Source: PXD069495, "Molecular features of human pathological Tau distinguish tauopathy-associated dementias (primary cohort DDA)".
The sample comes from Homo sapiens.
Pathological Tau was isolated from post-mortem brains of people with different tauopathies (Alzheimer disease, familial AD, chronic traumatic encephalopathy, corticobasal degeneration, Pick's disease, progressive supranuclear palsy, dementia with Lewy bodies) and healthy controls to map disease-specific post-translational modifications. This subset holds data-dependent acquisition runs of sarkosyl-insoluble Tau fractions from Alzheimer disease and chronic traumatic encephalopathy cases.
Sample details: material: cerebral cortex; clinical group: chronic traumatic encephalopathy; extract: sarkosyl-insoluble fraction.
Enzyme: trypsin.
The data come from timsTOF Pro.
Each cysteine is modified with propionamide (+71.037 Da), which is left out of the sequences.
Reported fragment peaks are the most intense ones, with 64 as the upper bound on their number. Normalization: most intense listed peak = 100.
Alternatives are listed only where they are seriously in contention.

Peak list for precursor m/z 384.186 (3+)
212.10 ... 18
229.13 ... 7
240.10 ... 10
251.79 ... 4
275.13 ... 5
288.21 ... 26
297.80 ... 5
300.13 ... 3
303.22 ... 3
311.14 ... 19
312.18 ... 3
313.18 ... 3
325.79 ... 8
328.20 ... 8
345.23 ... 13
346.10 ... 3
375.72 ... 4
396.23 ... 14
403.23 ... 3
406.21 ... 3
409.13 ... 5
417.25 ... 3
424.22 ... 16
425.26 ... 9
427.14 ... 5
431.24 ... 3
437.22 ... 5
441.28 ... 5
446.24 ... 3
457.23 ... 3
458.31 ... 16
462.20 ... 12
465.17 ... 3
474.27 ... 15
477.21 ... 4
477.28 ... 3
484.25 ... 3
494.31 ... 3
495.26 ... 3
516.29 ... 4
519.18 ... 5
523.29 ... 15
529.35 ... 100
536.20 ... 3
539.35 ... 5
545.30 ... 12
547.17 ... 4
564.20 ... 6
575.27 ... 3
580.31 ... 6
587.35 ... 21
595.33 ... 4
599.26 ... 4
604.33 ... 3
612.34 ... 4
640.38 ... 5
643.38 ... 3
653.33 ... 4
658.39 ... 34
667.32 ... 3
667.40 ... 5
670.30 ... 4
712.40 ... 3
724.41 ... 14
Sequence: CDHHIADLR
ID confidence: very strong, 99%
Modified residues: only the fixed ones
Calculated monoisotopic mass: 1149.5349 Da
Share of listed intensity explained: 19%
Bond coverage: 6 of 8
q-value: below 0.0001
Species: Homo sapiens
Precursor neutral mass: 1149.536 Da
Fragment assignments:
288.21,y2
587.35,y5
474.27,y4
724.41,y6
564.20,b4
427.14,b3
409.13,b3-H2O
431.24,y7 2+
403.23,y3
536.20,a4
457.23,y4-NH3